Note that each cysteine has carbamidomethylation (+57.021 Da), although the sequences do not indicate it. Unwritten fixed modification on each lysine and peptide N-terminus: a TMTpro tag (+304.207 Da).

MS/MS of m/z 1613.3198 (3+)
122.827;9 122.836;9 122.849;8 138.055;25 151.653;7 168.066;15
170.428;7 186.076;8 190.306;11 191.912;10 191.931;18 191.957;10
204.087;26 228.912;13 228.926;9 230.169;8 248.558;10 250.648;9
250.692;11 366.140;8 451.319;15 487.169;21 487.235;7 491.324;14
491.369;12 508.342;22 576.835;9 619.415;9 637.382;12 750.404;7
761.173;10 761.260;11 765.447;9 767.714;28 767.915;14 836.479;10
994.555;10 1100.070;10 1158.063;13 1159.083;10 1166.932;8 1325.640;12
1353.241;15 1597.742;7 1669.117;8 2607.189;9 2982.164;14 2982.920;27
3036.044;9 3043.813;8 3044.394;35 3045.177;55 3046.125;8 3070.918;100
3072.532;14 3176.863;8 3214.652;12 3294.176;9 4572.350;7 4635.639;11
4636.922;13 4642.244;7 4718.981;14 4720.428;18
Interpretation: KEGGGDSS[+79.9663]AS[+79.9663]S[+79.9663]PTEEEQEQGEM[+15.9949]S[+79.9663]ACSDEGTAQEGK
ID confidence: doubtful, 10%
Lower-ranked matches: KEGGGDS[+79.9663]SAS[+79.9663]S[+79.9663]PTEEEQEQGEM[+15.9949]S[+79.9663]ACSDEGTAQEGK (doubtful, 10%); KEGGGDS[+79.9663]S[+79.9663]ASS[+79.9663]PTEEEQEQGEM[+15.9949]S[+79.9663]ACSDEGTAQEGK (doubtful, 5%); KEGGGDS[+79.9663]S[+79.9663]AS[+79.9663]S[+79.9663]PTEEEQEQGEM[+15.9949]SACSDEGTAQEGK (doubtful, 5%)
Localization is not certain.
Measured neutral mass: 4836.938 Da
Assigned peaks for the first candidate: y1 451.319, y2-NH3 491.324, y2 508.342, b6++ 576.835, y3 637.382, y4 765.447, y5 836.479, y7 994.555, y10 1325.640

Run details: organism=Mus musculus. The study characterises knock-in mice carrying a human autism-linked Dyrk1a frameshift mutation (I48K) and tests whether early chronic lithium treatment rescues their phenotypes. Whole-brain phospho-proteomes were compared between wild-type and mutant mice, vehicle- or lithium-treated, at postnatal day 21. Only two fraction runs are deposited, so each run likely holds several conditions. Sample details: material: whole brain; time: postnatal day 21; extract: phosphopeptide immunoaffinity enrichment. Enzyme used for proteolysis: trypsin. Fragment spectra were generated by HCD and measured on Orbitrap Fusion.